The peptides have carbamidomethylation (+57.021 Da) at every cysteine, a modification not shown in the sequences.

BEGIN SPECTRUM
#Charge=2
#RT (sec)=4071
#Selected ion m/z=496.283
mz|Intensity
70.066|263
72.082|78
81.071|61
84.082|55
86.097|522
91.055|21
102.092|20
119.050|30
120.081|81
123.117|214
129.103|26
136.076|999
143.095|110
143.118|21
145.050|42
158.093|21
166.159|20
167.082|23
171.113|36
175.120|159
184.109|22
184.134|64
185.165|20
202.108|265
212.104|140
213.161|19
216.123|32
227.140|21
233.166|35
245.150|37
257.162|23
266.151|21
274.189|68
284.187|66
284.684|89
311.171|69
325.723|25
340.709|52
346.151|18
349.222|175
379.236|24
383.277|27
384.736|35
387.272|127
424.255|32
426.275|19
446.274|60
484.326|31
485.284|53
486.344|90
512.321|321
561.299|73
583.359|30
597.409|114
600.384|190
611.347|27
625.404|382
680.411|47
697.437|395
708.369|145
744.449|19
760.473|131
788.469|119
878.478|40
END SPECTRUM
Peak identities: 175.120: y1 | 446.274: y4 | 561.299: y5 | 708.369: y6 | 878.478: y8 | 171.113: b2 | 158.093: y1-NH3 | 143.118: a2 | 86.097: imm(L/I) | 120.081: imm(F)
Proposed sequence: LGIFDSALR - confident, 99%
Mods: none | Theoretical neutral mass: 990.5498 Da | Backbone bonds with an ion: 6 of 8 | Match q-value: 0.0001 | Protein match: Zeta-carotene desaturase, chloroplastic/chromoplastic (ZDS, D8LJ40) | Protein's organism: Ectocarpus siliculosus
Another precursor seems to contribute: RLLELYPNVLVR (3+, m/z 495.64): 274.189: y2 | 383.277: b3 | 387.272: y3 | 486.344: y4 | 512.321: b4 | 600.384: y5 | 625.404: b5 | 697.437: y6 | 788.469: b6

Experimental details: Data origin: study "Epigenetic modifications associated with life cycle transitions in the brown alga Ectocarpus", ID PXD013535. In terms of species, the sample is from Ectocarpus siliculosus. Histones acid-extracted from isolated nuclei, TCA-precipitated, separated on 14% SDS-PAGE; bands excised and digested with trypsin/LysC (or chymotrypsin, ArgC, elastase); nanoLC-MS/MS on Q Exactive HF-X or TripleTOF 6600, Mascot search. Sample conditions: strain: Ec32; material: histones from isolated nuclei; extract: acid-extracted histones, SDS-PAGE gel band, protease digest. The proteins were cleaved with trypsin. Instrument: Q Exactive HF-X; fragmentation: HCD.